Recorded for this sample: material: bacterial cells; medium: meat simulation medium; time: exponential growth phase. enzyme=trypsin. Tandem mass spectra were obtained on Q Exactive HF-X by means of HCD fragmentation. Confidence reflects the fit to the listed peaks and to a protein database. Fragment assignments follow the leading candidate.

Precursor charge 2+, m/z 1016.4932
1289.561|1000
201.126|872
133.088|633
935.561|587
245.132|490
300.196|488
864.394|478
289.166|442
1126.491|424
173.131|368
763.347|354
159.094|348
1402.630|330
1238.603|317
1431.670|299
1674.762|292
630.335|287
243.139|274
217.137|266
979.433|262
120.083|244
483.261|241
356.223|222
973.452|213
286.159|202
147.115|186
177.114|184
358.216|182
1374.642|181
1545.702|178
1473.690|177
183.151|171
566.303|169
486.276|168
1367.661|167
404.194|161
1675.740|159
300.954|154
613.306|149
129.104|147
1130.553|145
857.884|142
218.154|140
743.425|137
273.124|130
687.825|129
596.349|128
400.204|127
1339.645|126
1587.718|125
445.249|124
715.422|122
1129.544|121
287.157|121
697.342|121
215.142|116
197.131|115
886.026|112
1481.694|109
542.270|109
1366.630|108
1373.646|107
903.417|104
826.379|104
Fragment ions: {"y(2)+": 289.166, "y(3)+": 404.194, "y(6)+": 763.347, "y(7)+": 864.394, "y(8)+": 979.433, "y(9)+": 1126.491, "y(10)+": 1289.561, "y(11)+": 1402.630, "y(12)+": 1473.690, "y(13)+": 1587.718, "y(14)+": 1674.762, "b(2)+": 245.132, "b(3)+": 358.216, "b(4)+": 445.249, "b(6)+": 630.335, "b(7)+": 743.425, "b(5)-NH3+": 542.270, "b(6)-NH3+": 613.306, "a(2)+": 217.137, "a(7)+": 715.422, "int. SNA": 273.124, "int. PISNA": 483.261, "int. PISNAI": 596.349, "Imm-F": 120.083}
Peptide call: FPISNAIYFDTPFDDNR [confident, 99%]
Mass error: +16.9 ppm; Explained intensity: 43%; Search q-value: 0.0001; Measured neutral mass: 2030.972 Da; Residues the ladder does not order: F1-P2, P12-D14, N16-R17
Another precursor seems to contribute: TVVWNGPM[+15.9949]GVFEMSNFAK [z=2] - y(1)+ 147.115, b(2)+ 201.126, y(2)+ 218.154, b(3)+ 300.196, b(4)+ 486.276, y(5)+ 566.303, y(6)+ 697.342, y(8)+ 973.452, y(10)+ 1129.544, y(12)+ 1373.646